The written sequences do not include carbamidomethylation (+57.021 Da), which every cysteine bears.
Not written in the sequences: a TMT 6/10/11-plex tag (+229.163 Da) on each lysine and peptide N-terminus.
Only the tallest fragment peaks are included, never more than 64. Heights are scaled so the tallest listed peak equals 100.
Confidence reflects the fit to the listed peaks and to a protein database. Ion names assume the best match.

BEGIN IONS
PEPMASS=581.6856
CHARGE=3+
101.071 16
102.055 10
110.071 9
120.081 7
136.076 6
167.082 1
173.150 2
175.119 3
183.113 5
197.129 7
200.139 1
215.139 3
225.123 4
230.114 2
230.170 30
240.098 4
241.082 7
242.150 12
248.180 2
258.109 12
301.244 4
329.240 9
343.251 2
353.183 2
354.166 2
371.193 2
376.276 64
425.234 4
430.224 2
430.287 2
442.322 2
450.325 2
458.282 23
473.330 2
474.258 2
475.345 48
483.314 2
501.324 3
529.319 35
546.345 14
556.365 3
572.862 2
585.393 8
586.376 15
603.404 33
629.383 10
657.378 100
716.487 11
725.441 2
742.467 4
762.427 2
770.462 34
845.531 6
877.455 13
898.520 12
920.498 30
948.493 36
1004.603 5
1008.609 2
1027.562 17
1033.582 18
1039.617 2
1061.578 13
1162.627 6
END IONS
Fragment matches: 376.276 y(1) | 475.345 y(2) | 603.404 y(3) | 716.487 y(4) | 845.531 y(5) | 329.240 b(1) | 458.282 b(2) | 529.319 b(3) | 657.378 b(4) | 770.462 b(5) | 898.520 b(6) | 1027.562 b(7) | 585.393 y(3)-H2O | 586.376 y(3)-NH3 | 301.244 a(1) | 430.287 a(2) | 501.324 a(3) | 629.383 a(4) | 742.467 a(5) | 230.114 int(QE-CO) | 240.098 int(QE-H2O) | 242.150 int(QL) | 258.109 int(QE) | 353.183 int(LQE-H2O) | 371.193 int(LQE) | 101.071 immonium Q | 102.055 immonium E | 230.170 tag ion
Interpretation: VEAQLQELQVK, probability 99%
Modifications: only the fixed ones; Calculated monoisotopic mass: 1742.0344 Da; Mass error: +0.3 ppm; Bonds covered: 10 of 10; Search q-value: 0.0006; Protein match: Myosin-9 (MYH9, P35579); Location: 1250-1260; Species: Homo sapiens; Neutral mass: 1742.035 Da; Residues the ladder does not order: none

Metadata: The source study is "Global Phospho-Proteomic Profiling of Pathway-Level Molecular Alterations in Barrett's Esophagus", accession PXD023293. Sample from Homo sapiens. The sample: material: esophageal biopsy; multiplexed: Barrett's esophagus, paired adjacent normal and non-Barrett's control biopsies. The peptides result from digestion with trypsin. For these measurements the instrument was Q Exactive HF-X. These are deconvoluted peaks, so an ion of higher charge, the precursor included, can appear at its 1+ m/z.